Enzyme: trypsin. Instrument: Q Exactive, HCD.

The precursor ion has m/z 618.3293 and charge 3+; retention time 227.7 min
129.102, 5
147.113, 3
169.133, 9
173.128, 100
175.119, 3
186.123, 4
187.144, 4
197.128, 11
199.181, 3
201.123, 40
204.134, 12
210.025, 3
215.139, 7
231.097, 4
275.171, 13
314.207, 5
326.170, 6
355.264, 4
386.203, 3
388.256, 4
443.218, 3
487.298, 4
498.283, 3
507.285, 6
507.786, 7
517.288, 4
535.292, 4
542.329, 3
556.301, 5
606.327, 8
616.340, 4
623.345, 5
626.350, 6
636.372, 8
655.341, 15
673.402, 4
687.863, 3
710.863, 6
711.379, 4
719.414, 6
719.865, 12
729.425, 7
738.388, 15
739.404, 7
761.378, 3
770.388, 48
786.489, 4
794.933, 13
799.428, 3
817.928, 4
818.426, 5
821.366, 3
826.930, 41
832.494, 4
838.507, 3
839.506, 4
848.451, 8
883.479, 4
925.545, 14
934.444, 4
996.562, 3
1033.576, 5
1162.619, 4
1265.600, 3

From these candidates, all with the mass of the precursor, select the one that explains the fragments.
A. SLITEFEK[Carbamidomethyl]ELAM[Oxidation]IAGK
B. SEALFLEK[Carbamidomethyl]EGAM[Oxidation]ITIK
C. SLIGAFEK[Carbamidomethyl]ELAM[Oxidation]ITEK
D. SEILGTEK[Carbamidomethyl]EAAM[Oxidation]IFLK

Option: A; peptide: SLITEFEK[Carbamidomethyl]ELAM[Oxidation]IAGK. The b and y ion matches total 18 for A, 2 for B, 6 for C and 3 for D.

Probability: 0.90
Interpreted peaks:
m/z 129.102: y1-H2O
m/z 147.113: y1
m/z 173.128: a2
m/z 186.123: y2-H2O
m/z 187.144: internal-IT-CO
m/z 197.128: internal-IT-H2O
m/z 201.123: b2
m/z 204.134: y2
m/z 215.139: internal-IT
m/z 231.097: internal-TE
m/z 275.171: y3
m/z 314.207: b3
m/z 388.256: y4
m/z 517.288: y9^2
m/z 535.292: y5
m/z 542.329: y6-CH4SO
m/z 606.327: y6
m/z 623.345: y11-CH4SO^2
m/z 655.341: y11^2
m/z 687.863: y12-CH4SO^2
m/z 710.863: y12-H2O^2
m/z 719.414: y7
m/z 719.865: y12^2
m/z 738.388: y13-CH4SO^2
m/z 761.378: y13-H2O^2
m/z 770.388: y13^2
m/z 794.933: y14-CH4SO^2
m/z 817.928: y14-H2O^2
m/z 818.426: y14-H2O^2 13C
m/z 826.930: y14^2
m/z 848.451: y8
m/z 883.479: y15^2
m/z 1033.576: y9
m/z 1162.619: y10